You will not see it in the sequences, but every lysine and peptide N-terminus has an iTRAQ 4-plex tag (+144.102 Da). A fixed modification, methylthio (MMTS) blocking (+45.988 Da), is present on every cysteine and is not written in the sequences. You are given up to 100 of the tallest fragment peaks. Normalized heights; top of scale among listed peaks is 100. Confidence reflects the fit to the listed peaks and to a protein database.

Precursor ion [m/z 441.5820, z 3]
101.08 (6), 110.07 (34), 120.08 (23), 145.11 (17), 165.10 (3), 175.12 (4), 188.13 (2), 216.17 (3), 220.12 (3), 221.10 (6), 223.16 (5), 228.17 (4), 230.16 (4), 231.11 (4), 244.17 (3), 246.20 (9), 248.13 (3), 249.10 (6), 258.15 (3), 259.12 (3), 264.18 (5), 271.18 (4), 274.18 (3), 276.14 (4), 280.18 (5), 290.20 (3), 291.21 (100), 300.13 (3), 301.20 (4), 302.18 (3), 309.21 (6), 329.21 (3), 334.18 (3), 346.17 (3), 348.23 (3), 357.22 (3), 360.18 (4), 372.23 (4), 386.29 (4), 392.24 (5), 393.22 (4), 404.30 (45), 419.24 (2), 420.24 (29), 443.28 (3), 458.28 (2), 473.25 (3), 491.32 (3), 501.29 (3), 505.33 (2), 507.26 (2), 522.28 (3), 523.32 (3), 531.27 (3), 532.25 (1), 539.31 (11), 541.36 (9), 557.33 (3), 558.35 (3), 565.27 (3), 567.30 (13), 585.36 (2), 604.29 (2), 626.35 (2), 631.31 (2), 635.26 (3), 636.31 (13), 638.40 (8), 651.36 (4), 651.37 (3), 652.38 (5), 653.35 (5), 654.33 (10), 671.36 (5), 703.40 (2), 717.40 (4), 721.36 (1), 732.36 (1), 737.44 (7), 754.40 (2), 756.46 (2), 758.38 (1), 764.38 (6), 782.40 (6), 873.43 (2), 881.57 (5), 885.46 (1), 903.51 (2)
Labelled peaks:
| m/z | ion |
|---|---|
| 291.21 | y_1 |
| 404.30 | y_2 |
| 541.36 | y_3 |
| 271.18 | y_3++ |
| 756.46 | y_5 |
| 903.51 | y_6 |
| 420.24 | b_2 |
| 567.30 | b_3 |
| 654.33 | b_4 |
| 782.40 | b_5 |
| 386.29 | y_2-H2O |
| 652.38 | y_4-NH3 |
| 636.31 | b_4-H2O |
| 764.38 | b_5-H2O |
| 264.18 | a_1 |
| 392.24 | a_2 |
| 539.31 | a_3 |
| 626.35 | a_4 |
| 754.40 | a_5 |
| 110.07 | imm(H) |
| 120.08 | imm(F) |
Peptide matches:
  FQFSQHIK (99%)
Modifications: only the fixed ones
Formula: C57[13C]6H95N15[15N]2O14
Theoretical neutral mass: 1321.7386 Da
Matched intensity: 58%
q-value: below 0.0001
Organism: Acidithiobacillus ferrooxidans

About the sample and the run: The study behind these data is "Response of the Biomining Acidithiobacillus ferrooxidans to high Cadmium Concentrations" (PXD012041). Sample source (organism): Acidithiobacillus ferrooxidans ATCC 53993. Sample conditions: strain: ATCC 53993; material: cells; itraq mix: control (114), adapted to 100 mM CdSO4 (115), 60 min shock in 75 mM CdSO4 (116). Protease: trypsin. Instrument | TripleTOF 5600.